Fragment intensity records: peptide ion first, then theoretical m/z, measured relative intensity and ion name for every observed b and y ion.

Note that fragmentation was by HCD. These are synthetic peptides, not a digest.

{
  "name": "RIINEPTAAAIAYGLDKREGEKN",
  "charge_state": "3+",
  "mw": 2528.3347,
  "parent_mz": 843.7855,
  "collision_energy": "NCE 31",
  "mass_to_charge": [1669.891,1492.775,1441.780,1384.758,1379.691,1308.654,1221.695,1187.124,1150.658,1145.591,1135.100,1130.582,1088.569,1070.579,1042.068,1037.574,977.547,975.485,966.537,952.497,895.500,860.458,824.462,817.928,782.410,746.891,732.363,721.394,690.349,654.831,626.362,611.351,575.833,573.299,544.788,519.291,497.319,488.246,483.772,448.253,447.220,430.733,412.735,383.277,270.192,261.156,133.061],
  "relInt": [0.077,0.052,0.025,0.058,0.307,0.321,0.235,0.027,0.147,0.358,0.106,0.034,0.059,0.038,0.031,0.892,0.041,0.167,0.238,0.066,0.214,0.282,0.151,0.026,0.040,0.084,0.108,0.035,0.249,0.287,0.238,0.156,0.252,0.198,0.058,0.714,0.033,0.052,1.000,0.301,0.053,0.606,0.101,0.040,0.020,0.156,0.047],
  "label": ["b16+","y13+","b14+","b13+","y12+","y11+","b12+","y22++","b11+","y10+","b21++","y21++","y9+","b20++","b19++","b10+","b18++","y8+","b9+","y18++","b8+","y7+","b7+","y15++","y14++","y13++","y6+","b14++","y12++","y11++","b5+","b12++","b11++","y10++","y9++","b10++","b4+","y8++","b9++","b8++","y4+","y7++","b7++","b3+","b2+","y2+","y1+"]
}

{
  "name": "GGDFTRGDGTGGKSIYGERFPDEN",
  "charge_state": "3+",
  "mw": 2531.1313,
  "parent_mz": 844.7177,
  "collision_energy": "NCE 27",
  "mass_to_charge": [1326.596,1239.564,1200.546,1136.025,1126.480,1078.455,1029.985,1021.433,964.412,963.417,863.905,806.343,785.368,777.353,703.837,647.295,634.294,603.779,474.183,133.061],
  "relInt": [0.285,0.301,0.256,0.181,1.000,0.487,0.313,0.339,0.374,0.585,0.185,0.290,0.364,0.190,0.505,0.842,0.144,0.250,0.223,0.363],
  "label": ["y11+","y10+","b23++","b22++","y9+","b12+","b20++","b11+","b10+","y8+","y16++","b8+","b16++","y6+","b15++","b14++","b6+","b13++","y4+","y1+"]
}

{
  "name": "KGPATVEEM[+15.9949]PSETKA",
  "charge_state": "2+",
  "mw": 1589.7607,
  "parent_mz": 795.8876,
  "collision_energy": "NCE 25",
  "mass_to_charge": [1462.673,1373.625,1272.578,1136.514,1037.446,959.450,908.403,812.415,779.360,751.364,731.840,703.329,687.316,683.372,636.792,632.325,554.330,480.229,455.261,448.240,354.214,319.198,218.150],
  "relInt": [0.109,0.268,0.580,0.161,0.322,0.600,0.153,0.260,0.271,0.709,1.000,0.539,0.417,0.233,0.136,0.645,0.236,0.109,0.105,0.104,0.088,0.813,0.460],
  "label": ["y14+","b13+","b12+","y10+","y9+","b9+","y8+","b8+","y7+","b14++","y14++","y13++","b13++","b7+","b12++","y6+","b6+","b9++","b5+","y4+","b4+","y3+","y2+"]
}

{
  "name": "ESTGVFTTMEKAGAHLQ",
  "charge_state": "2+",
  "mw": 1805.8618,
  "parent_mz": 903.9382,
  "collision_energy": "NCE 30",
  "mass_to_charge": [1489.747,1432.725,1410.657,1339.620,1333.657,1282.598,1186.589,1085.541,984.493,853.453,839.417,830.904,795.901,774.362,745.377,724.410,722.336,716.866,667.332,621.288,596.315,593.798,543.274,525.278,474.219,468.257,397.219,375.151,318.130,260.160,217.082,147.076],
  "relInt": [0.068,0.083,0.049,0.042,1.000,0.077,0.726,0.620,0.453,0.356,0.143,0.189,0.216,0.201,0.195,0.362,0.070,0.106,0.390,0.090,0.417,0.079,0.063,0.300,0.464,0.081,0.440,0.405,0.034,0.354,0.099,0.351],
  "label": ["y14+","y13+","b14+","b13+","y12+","b12+","y11+","y10+","y9+","y8+","y16++","b16++","y15++","b15++","y14++","y7+","b7+","y13++","y12++","b6+","y6+","y11++","y10++","y5+","b5+","y4+","y3+","b4+","b3+","y2+","b2+","y1+"]
}

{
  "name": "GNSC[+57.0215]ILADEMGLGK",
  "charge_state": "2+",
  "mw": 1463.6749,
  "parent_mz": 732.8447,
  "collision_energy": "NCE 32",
  "mass_to_charge": [1293.618,1206.586,1046.555,933.471,820.387,749.350,645.302,634.323,532.218,505.280,419.134,374.240,317.218,259.104,204.134,172.072,147.113],
  "relInt": [0.066,0.087,0.330,1.000,0.762,0.317,0.019,0.159,0.064,0.189,0.069,0.298,0.086,0.243,0.239,0.191,0.080],
  "label": ["y12+","y11+","y10+","y9+","y8+","y7+","b6+","y6+","b5+","y5+","b4+","y4+","y3+","b3+","y2+","b2+","y1+"]
}

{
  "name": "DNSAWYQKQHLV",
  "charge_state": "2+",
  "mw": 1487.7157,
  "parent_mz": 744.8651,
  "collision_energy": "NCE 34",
  "mass_to_charge": [1259.653,1258.560,1172.621,1121.501,1101.584,993.442,915.505,865.348,752.441,737.289,687.352,686.326,629.784,624.383,586.814,574.226,551.296,496.288,458.256,388.146,368.229,317.109,231.170,230.077,118.086],
  "relInt": [0.064,0.038,0.091,0.200,0.251,0.050,0.528,0.030,0.183,0.080,0.082,0.170,0.356,0.320,0.085,0.250,0.123,0.202,0.066,0.386,0.501,0.596,0.217,1.000,0.035],
  "label": ["y10+","b10+","y9+","b9+","y8+","b8+","y7+","b7+","y6+","b6+","y11++","b11++","b10++","y5+","y9++","b5+","y8++","y4+","y7++","b4+","y3+","b3+","y2+","b2+","y1+"]
}

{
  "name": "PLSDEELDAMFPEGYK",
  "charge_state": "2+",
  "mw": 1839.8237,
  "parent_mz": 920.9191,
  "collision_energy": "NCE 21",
  "mass_to_charge": [1630.694,1543.662,1428.635,1299.593,1248.545,1170.550,1101.477,1057.466,970.436,942.439,899.399,872.393,871.402,815.851,784.372,740.361,671.288,593.293,542.246,496.240,413.203,367.198,310.176,298.176,211.144,147.113],
  "relInt": [0.152,0.056,0.095,0.141,0.472,0.214,0.336,0.469,0.219,0.371,0.408,0.169,0.267,0.060,0.303,0.578,0.236,1.000,0.138,0.032,0.197,0.131,0.028,0.086,0.216,0.059],
  "label": ["y14+","y13+","y12+","y11+","b11+","y10+","b10+","y9+","b9+","y8+","b8+","y15++","y7+","y14++","b7+","y6+","b6+","y5+","b5+","y4+","b4+","y3+","y2+","b3+","b2+","y1+"]
}

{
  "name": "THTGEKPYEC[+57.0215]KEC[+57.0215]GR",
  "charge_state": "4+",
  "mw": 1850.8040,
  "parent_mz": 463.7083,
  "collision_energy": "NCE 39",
  "mass_to_charge": [1198.498,1101.445,938.382,809.339,807.356,756.832,663.800,649.309,599.753,551.226,526.226,521.214,469.695,405.173,400.171,397.183,392.171,340.162,325.158,239.114,232.140,175.119],
  "relInt": [0.104,0.191,0.363,0.417,0.035,0.030,0.021,0.360,0.352,0.314,0.083,0.777,0.095,0.265,0.106,0.087,0.707,0.102,0.068,1.000,0.202,0.176],
  "label": ["y9+","y8+","y7+","y6+","y13++","y12++","y10++","y5+","y9++","y8++","b5+","y4+","y7++","y6++","y9+++","b4+","y3+","b3+","y5++","b2+","y2+","y1+"]
}